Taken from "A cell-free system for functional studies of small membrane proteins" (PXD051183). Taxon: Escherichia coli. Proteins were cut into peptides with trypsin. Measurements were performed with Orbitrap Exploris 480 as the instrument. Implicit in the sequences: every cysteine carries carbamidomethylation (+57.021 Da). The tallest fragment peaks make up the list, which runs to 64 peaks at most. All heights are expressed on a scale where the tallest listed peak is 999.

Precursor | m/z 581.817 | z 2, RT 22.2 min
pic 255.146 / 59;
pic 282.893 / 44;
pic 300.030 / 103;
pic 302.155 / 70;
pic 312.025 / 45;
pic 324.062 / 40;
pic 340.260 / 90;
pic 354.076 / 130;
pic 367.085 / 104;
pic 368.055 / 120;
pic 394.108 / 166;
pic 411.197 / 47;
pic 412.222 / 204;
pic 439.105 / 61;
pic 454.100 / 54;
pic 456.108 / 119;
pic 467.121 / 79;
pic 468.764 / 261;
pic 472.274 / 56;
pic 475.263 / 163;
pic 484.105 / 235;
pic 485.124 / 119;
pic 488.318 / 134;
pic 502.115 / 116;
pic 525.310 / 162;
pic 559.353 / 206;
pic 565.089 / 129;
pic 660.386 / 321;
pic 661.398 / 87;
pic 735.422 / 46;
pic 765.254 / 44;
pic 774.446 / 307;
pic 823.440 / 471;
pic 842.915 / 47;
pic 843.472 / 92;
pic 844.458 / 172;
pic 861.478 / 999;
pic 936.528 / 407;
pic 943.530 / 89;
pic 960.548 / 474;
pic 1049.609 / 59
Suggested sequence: AMVSNTATVLR [confident]
PTMs: none | Formula: C48H87N15O16S | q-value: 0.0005 | Observed mass: 1161.619 Da
Peak identities: y8 861.478, y9 960.548, y7 774.446, y5 559.353, y8-NH3 844.458, y4 488.318, y8-H2O 843.472, b3 302.155